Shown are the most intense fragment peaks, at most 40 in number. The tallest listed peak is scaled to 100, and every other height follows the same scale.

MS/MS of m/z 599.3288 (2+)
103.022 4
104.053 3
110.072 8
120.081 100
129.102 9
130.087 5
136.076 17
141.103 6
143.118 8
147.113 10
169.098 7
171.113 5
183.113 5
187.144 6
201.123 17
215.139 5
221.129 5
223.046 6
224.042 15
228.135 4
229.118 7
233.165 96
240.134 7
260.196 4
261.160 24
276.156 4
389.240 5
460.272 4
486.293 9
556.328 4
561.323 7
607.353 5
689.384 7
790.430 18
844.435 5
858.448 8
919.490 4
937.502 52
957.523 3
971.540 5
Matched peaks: 147.113 y_1, 276.156 y_2, 389.240 y_3, 460.272 y_4, 561.323 y_5, 689.384 y_6, 790.430 y_7, 937.502 y_8, 261.160 b_2, 129.102 y_1-H2O, 130.087 y_1-NH3, 919.490 y_8-H2O, 233.165 a_2, 120.081 F immonium
Sequence: FIFTQTALEK (99%)
Modifications: none
Calculated monoisotopic mass: 1196.6441 Da
Error: -0.9 ppm
Explained intensity: 66%
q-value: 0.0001
Order not fixed by the main ion series: F1-I2

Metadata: Sample: Bacillus subtilis subsp. subtilis str. 168. The sample: strain: 168. Digestion enzyme: trypsin. Instrument of acquisition: Q Exactive.